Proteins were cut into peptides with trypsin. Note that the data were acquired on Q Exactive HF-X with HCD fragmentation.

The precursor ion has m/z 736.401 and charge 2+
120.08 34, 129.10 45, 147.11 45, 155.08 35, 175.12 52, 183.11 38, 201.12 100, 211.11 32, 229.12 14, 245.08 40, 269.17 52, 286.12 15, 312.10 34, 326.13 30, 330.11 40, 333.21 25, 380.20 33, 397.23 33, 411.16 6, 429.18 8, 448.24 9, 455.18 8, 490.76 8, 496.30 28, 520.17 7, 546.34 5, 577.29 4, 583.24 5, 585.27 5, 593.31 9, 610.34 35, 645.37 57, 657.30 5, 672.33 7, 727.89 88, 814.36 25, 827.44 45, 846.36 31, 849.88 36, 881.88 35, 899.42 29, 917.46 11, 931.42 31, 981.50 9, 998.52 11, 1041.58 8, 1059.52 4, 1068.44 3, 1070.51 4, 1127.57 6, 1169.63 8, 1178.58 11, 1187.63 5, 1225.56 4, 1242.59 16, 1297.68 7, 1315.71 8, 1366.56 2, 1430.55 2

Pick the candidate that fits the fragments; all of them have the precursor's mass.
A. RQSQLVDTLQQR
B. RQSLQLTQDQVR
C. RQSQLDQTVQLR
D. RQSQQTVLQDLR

A; RQSQLVDTLQQR. b and y ions matched in the spectrum: 8 for A, 4 for B, 4 for C and 4 for D.

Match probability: 0.98
Fragment ions:
175.12 y1
645.37 y5
727.89 prec-NH3++
827.44 b7
1041.58 b9
1169.63 b10
1187.63 y10
1297.68 b11
1315.71 y11